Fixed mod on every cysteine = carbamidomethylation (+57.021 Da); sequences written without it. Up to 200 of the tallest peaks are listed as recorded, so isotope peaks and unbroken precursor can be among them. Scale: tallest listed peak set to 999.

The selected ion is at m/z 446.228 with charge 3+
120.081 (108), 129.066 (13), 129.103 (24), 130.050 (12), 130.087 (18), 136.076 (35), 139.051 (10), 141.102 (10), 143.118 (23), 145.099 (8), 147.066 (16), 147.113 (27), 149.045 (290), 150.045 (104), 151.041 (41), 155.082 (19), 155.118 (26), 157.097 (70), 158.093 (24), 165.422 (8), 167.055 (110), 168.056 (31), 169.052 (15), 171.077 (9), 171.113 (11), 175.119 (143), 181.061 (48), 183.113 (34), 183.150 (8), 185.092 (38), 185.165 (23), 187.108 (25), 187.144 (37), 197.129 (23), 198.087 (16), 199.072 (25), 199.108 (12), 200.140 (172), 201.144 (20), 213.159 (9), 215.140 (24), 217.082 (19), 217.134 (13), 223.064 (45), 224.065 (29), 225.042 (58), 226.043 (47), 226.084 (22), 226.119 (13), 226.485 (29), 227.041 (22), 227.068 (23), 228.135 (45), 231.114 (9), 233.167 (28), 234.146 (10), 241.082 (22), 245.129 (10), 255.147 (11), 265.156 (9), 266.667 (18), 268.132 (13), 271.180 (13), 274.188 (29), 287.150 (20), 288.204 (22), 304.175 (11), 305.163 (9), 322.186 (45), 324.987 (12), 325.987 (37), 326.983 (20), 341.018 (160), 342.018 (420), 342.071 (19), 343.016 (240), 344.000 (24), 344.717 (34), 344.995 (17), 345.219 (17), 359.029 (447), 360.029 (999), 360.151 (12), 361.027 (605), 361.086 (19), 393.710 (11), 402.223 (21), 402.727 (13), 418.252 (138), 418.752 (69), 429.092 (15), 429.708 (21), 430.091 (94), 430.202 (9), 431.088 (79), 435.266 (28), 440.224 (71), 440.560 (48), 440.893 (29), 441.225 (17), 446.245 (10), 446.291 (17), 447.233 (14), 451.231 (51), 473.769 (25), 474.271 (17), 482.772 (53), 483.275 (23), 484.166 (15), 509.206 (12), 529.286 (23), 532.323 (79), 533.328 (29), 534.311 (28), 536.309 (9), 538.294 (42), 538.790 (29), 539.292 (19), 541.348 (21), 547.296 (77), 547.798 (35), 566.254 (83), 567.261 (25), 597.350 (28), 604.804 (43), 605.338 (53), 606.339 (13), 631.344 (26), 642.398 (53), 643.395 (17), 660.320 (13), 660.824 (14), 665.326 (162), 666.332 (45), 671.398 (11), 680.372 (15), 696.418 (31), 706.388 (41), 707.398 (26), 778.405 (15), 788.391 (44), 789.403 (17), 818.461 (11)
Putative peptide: QDEEFRPFIR, probability 90%
Modified residues: none
Theoretical neutral mass: 1335.6571 Da
Intensity explained: 18%
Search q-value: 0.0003
Residues whose order the peaks leave open: none
Fragment ions:
120.081	imm. F
158.093	y1-17
175.119	y1
226.084	b2-18
227.068	b2-17
266.667	y4^2
271.180	y2-17
288.204	y2
322.186	y7^3
344.717	y5^2
345.219	y5^2+i
418.252	y6^2
418.752	y6^2+i
435.266	y3
440.224	precursor-18^3
440.560	precursor-18^3+i
440.893	precursor-18^3+2i
441.225	precursor-18^3+3i
473.769	y7-18^2
474.271	y7-18^2+i
482.772	y7^2
483.275	y7^2+i
484.166	b4-18
532.323	y4
533.328	y4+i
538.294	y8-18^2
538.790	y8-18^2+i
539.292	y8-18^2+2i
547.296	y8^2
547.798	y8^2+i
604.804	y9^2
671.398	y5-17
818.461	y6-17

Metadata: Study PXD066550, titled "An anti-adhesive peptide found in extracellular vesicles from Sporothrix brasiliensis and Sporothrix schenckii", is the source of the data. This one is from Sporothrix sp. Proteolysis: trypsin. Instrument: Orbitrap Exploris 480; fragmentation: HCD.